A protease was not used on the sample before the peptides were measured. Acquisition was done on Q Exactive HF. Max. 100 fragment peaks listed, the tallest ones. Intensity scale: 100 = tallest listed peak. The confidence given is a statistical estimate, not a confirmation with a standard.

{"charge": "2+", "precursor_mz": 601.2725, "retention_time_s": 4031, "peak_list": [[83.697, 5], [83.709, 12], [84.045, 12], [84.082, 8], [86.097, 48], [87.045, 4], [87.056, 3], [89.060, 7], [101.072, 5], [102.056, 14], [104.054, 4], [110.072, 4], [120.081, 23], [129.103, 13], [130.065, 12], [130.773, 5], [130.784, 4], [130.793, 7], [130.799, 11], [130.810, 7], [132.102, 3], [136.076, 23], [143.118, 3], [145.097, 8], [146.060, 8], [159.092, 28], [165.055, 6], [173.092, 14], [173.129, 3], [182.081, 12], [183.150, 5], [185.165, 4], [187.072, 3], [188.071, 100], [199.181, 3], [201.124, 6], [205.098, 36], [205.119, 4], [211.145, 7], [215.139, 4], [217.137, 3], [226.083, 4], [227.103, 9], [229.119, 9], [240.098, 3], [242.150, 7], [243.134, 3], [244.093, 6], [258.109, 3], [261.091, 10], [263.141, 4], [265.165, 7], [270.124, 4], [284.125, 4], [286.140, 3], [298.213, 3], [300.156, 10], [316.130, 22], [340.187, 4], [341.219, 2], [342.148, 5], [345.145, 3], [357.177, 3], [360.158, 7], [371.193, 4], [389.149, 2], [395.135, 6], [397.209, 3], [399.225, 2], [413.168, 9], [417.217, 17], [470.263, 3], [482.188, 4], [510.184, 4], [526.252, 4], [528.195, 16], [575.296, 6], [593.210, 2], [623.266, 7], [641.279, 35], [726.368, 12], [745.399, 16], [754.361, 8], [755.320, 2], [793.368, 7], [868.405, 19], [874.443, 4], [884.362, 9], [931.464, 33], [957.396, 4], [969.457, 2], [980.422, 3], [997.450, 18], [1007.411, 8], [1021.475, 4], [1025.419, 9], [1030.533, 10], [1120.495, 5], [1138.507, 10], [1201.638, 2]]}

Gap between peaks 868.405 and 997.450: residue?
The interval measures 129.045 and matches glutamate (E), residue mass 129.043.

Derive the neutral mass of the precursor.
Neutral mass = 2 × (m/z − 1.00728) = 1200.530 Da.

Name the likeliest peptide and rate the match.
- LPEGEDLNEW | 99%

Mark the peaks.
84.045 imm E-18 | 86.097 imm L/I | 87.056 imm N | 102.056 imm E | 159.092 imm W | 183.150 a2 | 205.098 y1 | 211.145 b2 | 284.125 internal-PEG | 316.130 y2-18 | 340.187 b3 | 357.177 internal-LNE | 397.209 b4 | 413.168 internal-PEGE | 526.252 b5 | 528.195 internal-PEGED | 623.266 b6-18 | 641.279 b6 | 726.368 a7 | 754.361 b7 | 868.405 b8 | 969.457 a9 | 980.422 b9-17 | 997.450 b9
Apparently also in the isolation window: TAVGEGLDRVW [z=2] - 173.092 b2 | 575.296 y4 | 745.399 y6 | 874.443 y7 | 931.464 y8 | 1030.533 y9